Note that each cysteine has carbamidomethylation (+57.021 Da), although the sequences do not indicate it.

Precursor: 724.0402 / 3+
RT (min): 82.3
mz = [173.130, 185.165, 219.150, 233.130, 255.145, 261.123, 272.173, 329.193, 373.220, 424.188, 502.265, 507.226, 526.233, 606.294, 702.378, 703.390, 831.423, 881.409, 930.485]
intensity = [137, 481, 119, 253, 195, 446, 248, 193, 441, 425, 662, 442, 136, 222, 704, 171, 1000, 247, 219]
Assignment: LVPYYTVQEFVESLETPR
How sure: 0.90
Next best: none close
Mods: none | Molecular formula: C101H152N22O31 | Monoisotopic mass: 2169.0994 Da | Share of listed intensity explained: 75% | Precursor neutral mass: 2169.099 Da
Fragment matches:
831.423 → y7+
702.378 → y6+
502.265 → y4+
185.165 → a2+
261.123 → int(PY)
373.220 → y3+
424.188 → int(PYY)
233.130 → int(PY-CO)
272.173 → y2+
930.485 → y8+
255.145 → y2-NH3+

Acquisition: Source organism: Klebsiella pneumoniae. Experimental condition: extract: phosphopeptide enrichment. The protease used was trypsin. Acquisition was done on TripleTOF 5600.